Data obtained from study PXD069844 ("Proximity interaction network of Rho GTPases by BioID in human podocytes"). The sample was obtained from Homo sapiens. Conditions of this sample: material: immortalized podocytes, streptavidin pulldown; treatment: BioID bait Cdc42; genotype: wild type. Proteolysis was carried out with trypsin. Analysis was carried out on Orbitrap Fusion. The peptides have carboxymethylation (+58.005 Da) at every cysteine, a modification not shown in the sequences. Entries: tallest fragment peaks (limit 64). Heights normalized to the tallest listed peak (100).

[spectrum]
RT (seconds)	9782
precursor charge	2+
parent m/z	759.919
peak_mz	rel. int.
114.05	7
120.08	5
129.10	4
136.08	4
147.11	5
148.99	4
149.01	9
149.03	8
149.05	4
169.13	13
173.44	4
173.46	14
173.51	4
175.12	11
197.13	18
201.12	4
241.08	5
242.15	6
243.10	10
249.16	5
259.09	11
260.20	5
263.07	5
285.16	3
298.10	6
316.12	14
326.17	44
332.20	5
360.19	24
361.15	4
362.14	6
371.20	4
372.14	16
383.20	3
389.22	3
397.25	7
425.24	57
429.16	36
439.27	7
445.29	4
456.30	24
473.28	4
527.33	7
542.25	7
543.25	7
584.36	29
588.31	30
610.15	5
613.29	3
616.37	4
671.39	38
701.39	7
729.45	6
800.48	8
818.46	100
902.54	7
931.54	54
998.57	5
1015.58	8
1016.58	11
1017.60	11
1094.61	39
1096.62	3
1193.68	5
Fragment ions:
y1 175.12
y4 456.30
y5 527.33
y6 584.36
y7 671.39
y8 818.46
y9 931.54
y10 1094.61
y11 1193.68
b3 326.17
b4 425.24
b5 588.31
b6 701.39
y4-NH3 439.27
a2 201.12
a4 397.25
PV-CO internal 169.13
PV internal 197.13
PVY internal 360.19
LPVY internal 473.28
imm. F 120.08
imm. Y 136.08
Interpretation: [Formyl]-SLPVYIFSGAPLAR (prob. 0.90)
Backbone bonds with an ion: 9 of 13
Source protein: SLIT and NTRK-like protein 4 (SLITRK4, Q8IW52)
Protein positions: 487-500
Taxon: Homo sapiens
Neutral mass: 1517.823 Da
Order not fixed by the main ion series: S1-P3, P11-A13